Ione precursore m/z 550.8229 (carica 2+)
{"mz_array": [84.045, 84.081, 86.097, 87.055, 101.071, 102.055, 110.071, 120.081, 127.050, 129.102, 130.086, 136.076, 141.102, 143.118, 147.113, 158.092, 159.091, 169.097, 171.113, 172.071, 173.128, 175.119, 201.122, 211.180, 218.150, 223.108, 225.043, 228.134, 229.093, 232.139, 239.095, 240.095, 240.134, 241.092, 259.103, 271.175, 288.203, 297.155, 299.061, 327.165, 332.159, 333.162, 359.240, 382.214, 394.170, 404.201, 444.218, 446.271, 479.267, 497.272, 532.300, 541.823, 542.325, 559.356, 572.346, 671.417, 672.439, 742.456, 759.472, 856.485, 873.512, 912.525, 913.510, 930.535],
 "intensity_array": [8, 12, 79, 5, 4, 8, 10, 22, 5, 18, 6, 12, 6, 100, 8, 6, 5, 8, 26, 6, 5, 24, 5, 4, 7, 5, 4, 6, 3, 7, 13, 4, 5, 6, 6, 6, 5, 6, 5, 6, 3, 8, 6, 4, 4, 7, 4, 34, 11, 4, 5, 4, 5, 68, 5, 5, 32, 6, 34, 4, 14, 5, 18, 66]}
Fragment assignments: 143.12 [a2] | 86.10 [Imm-L/I] | 559.36 [y5] | 930.54 [y9] | 446.27 [y4] | 759.47 [y7] | 672.44 [y6] | 171.11 [b2] | 175.12 [y1] | 913.51 [y9-NH3] | 873.51 [y8] | 359.24 [y3] | 241.09 [internal GNS-H2O] | 228.13 [b3] | 259.10 [internal GNS] | 271.18 [y2-NH3] | 158.09 [y1-NH3] | 172.07 [internal GN] | 542.33 [y5-NH3] | 87.06 [Imm-N] | 173.13 [internal SI-CO] | 201.12 [internal SI] | 288.20 [y2] | 912.53 [y9-H2O] | 541.82 [precursor-H2O^2] | 856.49 [y8-NH3]
Sequence: GIGNSILSAIR
How sure: 99%
Theoretical neutral mass: 1099.6350 Da | Precursor mass error: -3.4 ppm | Intensity explained: 68% | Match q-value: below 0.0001 | From protein: Endonuclease/exonuclease/phosphatase family domain-containing protein 1 (MEDL_10764, A0A8S3QGN7) | Organism: Mytilus edulis | Order not shown by the fragments: G1-I2

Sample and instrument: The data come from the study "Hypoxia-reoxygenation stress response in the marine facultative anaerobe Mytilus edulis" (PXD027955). The sample was prepared from Mytilus edulis. The peptides come from proteins digested with trypsin. These spectra were measured on Q Exactive.